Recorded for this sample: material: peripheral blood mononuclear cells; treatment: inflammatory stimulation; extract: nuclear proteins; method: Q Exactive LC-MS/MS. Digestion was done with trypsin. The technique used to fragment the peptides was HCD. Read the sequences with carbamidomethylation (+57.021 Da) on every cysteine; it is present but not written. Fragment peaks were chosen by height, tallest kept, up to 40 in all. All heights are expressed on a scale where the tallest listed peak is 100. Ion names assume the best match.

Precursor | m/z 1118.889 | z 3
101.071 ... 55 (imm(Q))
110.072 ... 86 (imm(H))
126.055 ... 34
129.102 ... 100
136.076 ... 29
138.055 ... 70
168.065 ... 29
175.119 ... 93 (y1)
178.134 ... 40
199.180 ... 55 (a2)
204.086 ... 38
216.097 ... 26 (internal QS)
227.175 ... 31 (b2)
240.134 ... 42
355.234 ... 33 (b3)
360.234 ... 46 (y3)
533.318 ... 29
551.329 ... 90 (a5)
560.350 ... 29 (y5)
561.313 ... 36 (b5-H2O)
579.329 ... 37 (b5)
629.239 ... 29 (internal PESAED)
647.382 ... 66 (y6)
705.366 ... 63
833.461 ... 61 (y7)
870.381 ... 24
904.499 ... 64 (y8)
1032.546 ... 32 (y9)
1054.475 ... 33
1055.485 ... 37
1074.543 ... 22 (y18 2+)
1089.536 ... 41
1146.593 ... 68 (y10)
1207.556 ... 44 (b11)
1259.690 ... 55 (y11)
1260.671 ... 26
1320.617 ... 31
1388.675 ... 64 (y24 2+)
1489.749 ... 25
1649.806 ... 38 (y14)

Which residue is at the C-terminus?
R, that is, arginine.

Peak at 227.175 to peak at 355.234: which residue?
A difference of 128.059 is observed; it matches glutamine (Q), residue mass 128.059.

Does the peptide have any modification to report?
Modifications to report: none.

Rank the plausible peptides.
LIQSHPESAEDLQEKCTELNQAWSSLGKR
Confidence: 0.99
Not ruled out: n/a

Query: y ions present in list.
y1, y3, y5, y6, y7, y8, y9, y10, y11, y14, y18 and y24.

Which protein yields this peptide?
Spectrin alpha chain, non-erythrocytic 1 (SPTAN1, Q13813), residues 1299 to 1327.

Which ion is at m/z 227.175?
Ion b2 is the peak at m/z 227.175: the first 2 residues (LI), charge 1+.

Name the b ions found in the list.
b2, b3, b5 and b11.